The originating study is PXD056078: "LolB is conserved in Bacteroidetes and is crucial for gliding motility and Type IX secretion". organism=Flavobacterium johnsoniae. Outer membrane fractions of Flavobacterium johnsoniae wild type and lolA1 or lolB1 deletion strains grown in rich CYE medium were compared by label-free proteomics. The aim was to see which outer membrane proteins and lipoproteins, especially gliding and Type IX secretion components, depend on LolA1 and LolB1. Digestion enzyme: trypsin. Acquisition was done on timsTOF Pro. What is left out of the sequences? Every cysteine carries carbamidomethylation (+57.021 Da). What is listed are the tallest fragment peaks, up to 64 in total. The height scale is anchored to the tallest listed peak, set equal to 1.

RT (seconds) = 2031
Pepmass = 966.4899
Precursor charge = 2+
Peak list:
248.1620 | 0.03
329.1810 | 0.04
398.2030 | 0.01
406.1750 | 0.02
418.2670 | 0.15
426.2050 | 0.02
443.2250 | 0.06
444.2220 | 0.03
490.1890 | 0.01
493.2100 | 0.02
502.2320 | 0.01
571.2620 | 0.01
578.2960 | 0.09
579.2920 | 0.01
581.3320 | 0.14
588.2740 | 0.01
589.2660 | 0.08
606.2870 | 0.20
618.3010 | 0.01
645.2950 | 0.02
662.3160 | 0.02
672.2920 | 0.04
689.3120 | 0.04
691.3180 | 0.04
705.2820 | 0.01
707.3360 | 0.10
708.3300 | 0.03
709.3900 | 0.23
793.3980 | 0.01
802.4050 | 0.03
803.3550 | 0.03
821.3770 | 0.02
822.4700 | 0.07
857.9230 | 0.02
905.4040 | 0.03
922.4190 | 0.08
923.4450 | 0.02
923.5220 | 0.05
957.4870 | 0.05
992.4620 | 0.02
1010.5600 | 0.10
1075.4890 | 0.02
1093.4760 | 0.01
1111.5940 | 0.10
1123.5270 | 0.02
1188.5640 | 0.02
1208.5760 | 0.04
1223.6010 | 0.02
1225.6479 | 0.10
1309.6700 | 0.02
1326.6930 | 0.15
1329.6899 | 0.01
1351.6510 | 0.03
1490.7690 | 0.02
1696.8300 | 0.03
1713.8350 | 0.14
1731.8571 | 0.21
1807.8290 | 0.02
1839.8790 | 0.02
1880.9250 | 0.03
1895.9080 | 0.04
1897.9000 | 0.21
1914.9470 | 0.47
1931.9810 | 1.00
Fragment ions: 248.1620 is y2 +TK; 418.2670 is y4 +GL; 581.3320 is y5 +Y; 709.3900 is y6 +Q; 822.4700 is y7 +I; 923.5220 is y8 +T; 1010.5600 is y9 +S; 1111.5940 is y10 +T; 1225.6479 is y11 +N; 1326.6930 is y12 +T; 802.4050 is y14^2 +NY; 1731.8571 is y15 +Q; 329.1810 is b3 +SLQ; 443.2250 is b4 +N; 606.2870 is b5 +Y; 707.3360 is b6 +T; 821.3770 is b7 +N; 922.4190 is b8 +T; 1223.6010 is b11 +STI; 1351.6510 is b12 +Q; 1309.6700 is y12-NH3; 793.3980 is y14-H2O^2; 1713.8350 is y15-H2O; 857.9230 is y15-NH3^2; 426.2050 is b4-NH3; 588.2740 is b5-H2O; 589.2660 is b5-NH3; 905.4040 is b8-NH3; 1093.4760 is b10-NH3; 578.2960 is a5; 957.4870 is p-H2O^2; 1931.9810 is p; 406.1750 is internal QNY
Proposed sequence: SLQNYTNTSTIQYGLTK (prob. 99%)
Monoisotopic mass: 1930.9636 Da | Precursor mass error: +0.8 ppm | Cleavages seen: 13 of 16